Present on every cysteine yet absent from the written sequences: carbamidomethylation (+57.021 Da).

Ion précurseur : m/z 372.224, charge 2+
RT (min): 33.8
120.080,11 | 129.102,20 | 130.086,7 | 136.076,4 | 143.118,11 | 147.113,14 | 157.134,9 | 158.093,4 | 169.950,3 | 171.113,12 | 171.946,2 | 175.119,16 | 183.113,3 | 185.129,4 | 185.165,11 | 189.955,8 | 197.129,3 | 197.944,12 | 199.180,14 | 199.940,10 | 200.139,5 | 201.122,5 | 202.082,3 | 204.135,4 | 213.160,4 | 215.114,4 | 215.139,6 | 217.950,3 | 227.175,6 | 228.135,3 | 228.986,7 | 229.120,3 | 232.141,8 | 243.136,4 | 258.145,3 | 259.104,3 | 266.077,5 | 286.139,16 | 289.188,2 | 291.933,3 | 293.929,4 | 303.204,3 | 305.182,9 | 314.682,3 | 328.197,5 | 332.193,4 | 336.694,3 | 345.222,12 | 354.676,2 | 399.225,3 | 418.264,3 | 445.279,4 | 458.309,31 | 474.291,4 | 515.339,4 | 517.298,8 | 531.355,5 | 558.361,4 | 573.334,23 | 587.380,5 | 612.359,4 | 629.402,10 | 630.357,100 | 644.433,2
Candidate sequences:
1) IGDILGR - 0.50
2) LGDLIGR - 0.50
Marked peaks, assuming the first:
mz,ion
630.357,y6
458.309,y4
573.334,y5
175.119,y1
286.139,b3
199.180,int(IL-28)
171.113,b2
345.222,y3
143.118,a2
232.141,y2
227.175,int(IL)
201.122,int(DI-28)
328.197,y3-17
215.114,y2-17
158.093,y1-17
229.120,int(DI)
399.225,b4
258.145,a3

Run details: Conditions of this sample: organism: Metallosphaera javensis; material: whole cells; treatment: none (host monoculture). The peptides come from proteins digested with trypsin. Which instrument and fragmentation? Orbitrap Exploris 480 and HCD.